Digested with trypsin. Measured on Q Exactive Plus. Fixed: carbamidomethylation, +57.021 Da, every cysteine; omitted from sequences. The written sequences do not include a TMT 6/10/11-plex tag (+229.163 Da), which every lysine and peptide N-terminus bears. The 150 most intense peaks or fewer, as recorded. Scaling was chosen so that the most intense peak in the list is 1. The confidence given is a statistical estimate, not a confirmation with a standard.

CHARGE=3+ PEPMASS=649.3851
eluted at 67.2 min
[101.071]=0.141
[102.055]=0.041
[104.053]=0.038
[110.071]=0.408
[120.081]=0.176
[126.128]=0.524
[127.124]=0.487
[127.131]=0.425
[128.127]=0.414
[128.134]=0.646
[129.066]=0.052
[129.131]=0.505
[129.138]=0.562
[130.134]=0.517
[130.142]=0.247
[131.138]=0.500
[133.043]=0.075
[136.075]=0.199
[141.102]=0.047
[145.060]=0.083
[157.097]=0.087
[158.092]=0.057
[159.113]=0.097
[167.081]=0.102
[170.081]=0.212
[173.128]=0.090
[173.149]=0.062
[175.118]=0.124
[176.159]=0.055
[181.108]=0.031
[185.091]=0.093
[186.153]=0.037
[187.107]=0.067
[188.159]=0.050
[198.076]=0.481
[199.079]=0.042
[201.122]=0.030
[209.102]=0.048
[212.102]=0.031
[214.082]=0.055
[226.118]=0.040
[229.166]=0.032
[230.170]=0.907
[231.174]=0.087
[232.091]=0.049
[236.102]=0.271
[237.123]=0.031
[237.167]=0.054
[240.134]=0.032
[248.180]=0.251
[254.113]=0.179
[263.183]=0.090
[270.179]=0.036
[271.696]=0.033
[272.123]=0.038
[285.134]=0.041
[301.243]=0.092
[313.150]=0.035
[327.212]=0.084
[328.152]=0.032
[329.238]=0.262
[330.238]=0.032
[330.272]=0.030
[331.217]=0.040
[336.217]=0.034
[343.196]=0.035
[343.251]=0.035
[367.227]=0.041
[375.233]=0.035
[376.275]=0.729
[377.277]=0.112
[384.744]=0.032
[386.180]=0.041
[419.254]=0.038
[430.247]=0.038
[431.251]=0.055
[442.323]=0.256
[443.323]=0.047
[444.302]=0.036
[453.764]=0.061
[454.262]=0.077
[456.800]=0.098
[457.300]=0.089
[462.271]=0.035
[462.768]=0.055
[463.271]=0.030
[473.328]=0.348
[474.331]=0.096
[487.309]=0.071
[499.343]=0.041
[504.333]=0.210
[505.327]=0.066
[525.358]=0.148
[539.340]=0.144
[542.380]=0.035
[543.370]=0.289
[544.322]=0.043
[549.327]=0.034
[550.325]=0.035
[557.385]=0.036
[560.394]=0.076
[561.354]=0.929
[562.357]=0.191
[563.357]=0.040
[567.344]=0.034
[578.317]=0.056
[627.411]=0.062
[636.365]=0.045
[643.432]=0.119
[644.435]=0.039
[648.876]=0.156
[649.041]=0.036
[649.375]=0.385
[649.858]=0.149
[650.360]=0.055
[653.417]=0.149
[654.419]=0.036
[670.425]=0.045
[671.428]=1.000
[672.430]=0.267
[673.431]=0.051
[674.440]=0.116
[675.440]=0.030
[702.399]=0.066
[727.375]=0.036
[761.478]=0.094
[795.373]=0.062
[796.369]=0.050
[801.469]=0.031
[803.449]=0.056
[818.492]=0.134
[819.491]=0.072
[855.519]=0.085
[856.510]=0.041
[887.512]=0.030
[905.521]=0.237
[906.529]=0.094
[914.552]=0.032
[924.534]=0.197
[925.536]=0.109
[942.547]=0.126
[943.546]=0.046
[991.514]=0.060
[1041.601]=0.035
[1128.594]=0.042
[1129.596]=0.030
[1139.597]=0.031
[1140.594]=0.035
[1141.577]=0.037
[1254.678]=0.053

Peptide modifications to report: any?
No, there is none to report.

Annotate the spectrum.
101.071: imm(Q), 126.128: tag reporter, 127.124: tag reporter, 127.131: tag reporter, 128.127: tag reporter, 128.134: tag reporter, 129.131: tag reporter, 129.138: tag reporter, 130.134: tag reporter, 130.142: tag reporter, 131.138: tag reporter, 145.060: int SG, 157.097: int PS-CO, 159.113: int SV-CO, 167.081: int PS-H2O, 173.128: int SL-CO, 185.091: int PS, 187.107: int SV, 201.122: int SL, 214.082: int SGS-H2O, 226.118: int QP, 230.170: whole tag, 231.174: whole tag M+1, 232.091: int SGS, 254.113: int PSS-H2O, 272.123: int PSS, 301.243: a1, 313.150: int QPS, 329.238: b1, 330.238: b1 M+1, 343.196: int LTQ, 376.275: y1, 377.277: y1 M+1, 442.323: b2, 443.323: b2 M+1, 487.309: y2-NH3, 504.333: y2, 525.358: b3-H2O, 543.370: b3, 561.354: y3, 562.357: y3 M+1, 563.357: y3 M+2, 643.432: a4, 644.435: a4 M+1, 653.417: b4-H2O, 654.419: b4-H2O M+1, 671.428: b4, 672.430: b4 M+1, 673.431: b4 M+2, 674.440: y4, 675.440: y4 M+1, 761.478: y5, 801.469: y6-NH3, 818.492: y6, 819.491: y6 M+1, 855.519: b6, 887.512: y7-H2O, 905.521: y7, 906.529: y7 M+1, 914.552: a7, 924.534: b7-H2O, 925.536: b7-H2O M+1, 942.547: b7, 943.546: b7 M+1, 1254.678: b11-H2O

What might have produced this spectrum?
VLTQPSSVSGSLGQK
How sure: near certain, 99%

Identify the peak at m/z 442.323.
The ion at m/z 442.323 is b2, corresponding to the first 2 residues (VL), charge 1+.